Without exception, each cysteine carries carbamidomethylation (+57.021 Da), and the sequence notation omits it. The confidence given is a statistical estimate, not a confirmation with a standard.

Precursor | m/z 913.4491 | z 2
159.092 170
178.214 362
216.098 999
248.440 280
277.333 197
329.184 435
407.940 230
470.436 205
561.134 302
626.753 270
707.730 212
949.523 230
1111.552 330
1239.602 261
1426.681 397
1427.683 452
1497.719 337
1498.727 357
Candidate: TNIASTQSNEISYLER
Chance of being right: 60%
Fragment ions: 216.098 = b2, 329.184 = b3, 1426.681 = y12, 1427.683 = y12 isotope, 1497.719 = y13, 1498.727 = y13 isotope

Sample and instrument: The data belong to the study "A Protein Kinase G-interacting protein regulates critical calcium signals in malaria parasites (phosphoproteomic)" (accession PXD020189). Sampled organism(s): Plasmodium berghei ANKA. Conditions of this sample: strain: ANKA. Protein digestion was performed with trypsin. Analysis was carried out on Orbitrap Fusion Lumos.